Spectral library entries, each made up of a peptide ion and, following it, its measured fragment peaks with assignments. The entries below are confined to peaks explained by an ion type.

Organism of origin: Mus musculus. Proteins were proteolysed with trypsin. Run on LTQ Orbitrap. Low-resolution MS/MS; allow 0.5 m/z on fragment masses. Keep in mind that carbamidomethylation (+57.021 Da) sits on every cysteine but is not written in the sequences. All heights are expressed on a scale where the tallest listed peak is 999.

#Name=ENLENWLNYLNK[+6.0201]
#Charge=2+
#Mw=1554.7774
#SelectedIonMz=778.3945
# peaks
267.2 | 190 [y2]
339.1 | 142 [b3-H2O]
380.2 | 308 [y3]
543.2 | 510 [y4]
582.2 | 148 [b5-H2O]
640.3 | 154 [y5-NH3]
657.3 | 579 [y5]
768.5 | 999 [b6-H2O]
770.5 | 254 [y6]
881.3 | 267 [b7-H2O]
882.2 | 158 [b7-H2O isotope]
956.5 | 378 [y7]
1070.4 | 498 [y8]
1158.4 | 278 [b9-H2O]
1159.3 | 197 [b9-H2O isotope]
1176.5 | 119 [b9]
1199.5 | 232 [y9]
1289.7 | 179 [b10]
1409.6 | 114 [y11-NH3]
Probability: 99%

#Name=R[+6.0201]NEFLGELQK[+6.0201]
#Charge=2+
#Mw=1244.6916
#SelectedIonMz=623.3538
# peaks
277.2 | 49 [b2]
280.9 | 40 [y2]
378.2 | 73 [a3]
394.1 | 163 [y3]
406.4 | 177 [b3]
523.3 | 53 [y4]
614.3 | 215 [precursor-H2O++]
615.2 | 922 [precursor-NH3++]
638.4 | 87 [a5]
666.5 | 212 [b5]
667.4 | 86 [b5 isotope]
840.5 | 82 [y7]
852.4 | 999 [b7]
853.5 | 395 [b7 isotope]
937.4 | 85 [a8]
965.4 | 307 [b8]
1093.5 | 381 [b9]
Probability: 99%

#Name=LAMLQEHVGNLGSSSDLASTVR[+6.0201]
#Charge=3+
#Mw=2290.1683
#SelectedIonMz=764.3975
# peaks
381.3 | 120 [y3]
468.3 | 562 [y4]
539.3 | 344 [y5]
599.8 | 71 [y12++]
603.7 | 289 [b11++]
632.2 | 140 [b12++]
652.3 | 190 [y6]
653.4 | 86 [y6 isotope]
667.2 | 204 [b13-H2O++ or b13-NH3++]
675.9 | 231 [b13++]
803.3 | 114 [y16++]
820.5 | 233 [b16++]
854.3 | 189 [y8]
868.2 | 201 [y17++ or b17-H2O++]
876.9 | 341 [b17++]
903.6 | 400 [b18-H2O++]
912.5 | 999 [b18++]
922.4 | 124 [b8]
932.0 | 110 [y18++]
941.4 | 264 [y9]
955.9 | 171 [b19++]
988.5 | 172 [y19++]
1028.4 | 182 [y10]
1053.9 | 215 [y20++]
1085.6 | 316 [y11]
1093.6 | 100 [b10]
1206.5 | 108 [b11]
Probability: 99%